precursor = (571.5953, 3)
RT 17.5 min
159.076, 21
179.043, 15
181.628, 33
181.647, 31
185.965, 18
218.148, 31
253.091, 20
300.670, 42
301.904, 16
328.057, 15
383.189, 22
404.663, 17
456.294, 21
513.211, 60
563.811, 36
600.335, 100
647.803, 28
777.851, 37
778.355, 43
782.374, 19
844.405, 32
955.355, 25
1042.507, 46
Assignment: SAPYHDPTDEPVADAK 0.90
Modified residues: none
Mass error: -2.8 ppm
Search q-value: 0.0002
Source protein: Mitogen-activated protein kinase HOG1 (HOG1, P32485)
Location: 302-317
Taxon: Saccharomyces cerevisiae
Neutral mass: 1711.764 Da
Specificity: one end was not made by the enzyme
Annotation: 159.076 is b2+; 218.148 is y2+; 253.091 is int HD; 300.670 is y6++; 513.211 is int PYHD; 600.335 is y6+; 647.803 is y12++; 777.851 is y14++; 778.355 is y14++ 13C; 844.405 is y8+; 1042.507 is y10+

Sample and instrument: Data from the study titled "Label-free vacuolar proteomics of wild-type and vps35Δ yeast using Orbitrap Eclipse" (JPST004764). The biological material was derived from Saccharomyces cerevisiae. Recorded for this sample: strain: BY4741; material: isolated vacuoles; genotype: vps35 deletion; time: stationary phase. Enzymatic digestion was performed using trypsin. The instrument in this experiment was Orbitrap Eclipse; ions were fragmented by HCD.